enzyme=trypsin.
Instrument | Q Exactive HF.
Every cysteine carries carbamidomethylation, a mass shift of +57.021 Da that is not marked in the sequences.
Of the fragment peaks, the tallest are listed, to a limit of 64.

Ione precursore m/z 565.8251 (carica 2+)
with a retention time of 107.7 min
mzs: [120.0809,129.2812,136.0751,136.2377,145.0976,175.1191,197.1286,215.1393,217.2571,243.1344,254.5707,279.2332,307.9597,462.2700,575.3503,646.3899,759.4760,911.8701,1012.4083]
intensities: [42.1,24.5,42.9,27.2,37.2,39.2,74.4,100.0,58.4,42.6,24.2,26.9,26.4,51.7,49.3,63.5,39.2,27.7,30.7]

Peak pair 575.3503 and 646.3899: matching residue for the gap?
The spacing comes out at 71.0396. That corresponds to alanine (A), residue mass 71.0371.

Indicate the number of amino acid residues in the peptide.
A total of 10 residues.

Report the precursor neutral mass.
Evaluating 2 × (m/z − 1.00728) gives 1129.636 Da.

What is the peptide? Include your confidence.
- ELELALLSSR: 99%

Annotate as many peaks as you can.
{"175.12": "y_1", "215.14": "a_2", "243.13": "b_2", "462.27": "y_4", "575.35": "y_5", "646.39": "y_6", "759.48": "y_7"}

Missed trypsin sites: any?
Count: 0.

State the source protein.
Porphobilinogen deaminase (hemC, B4F1X3, Proteus mirabilis), residues 65 to 74.

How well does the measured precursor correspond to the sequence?
Using the theoretical m/z of 565.8244, one obtains an error of +1.2 ppm.

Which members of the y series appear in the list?
y1, y4, y5, y6 and y7.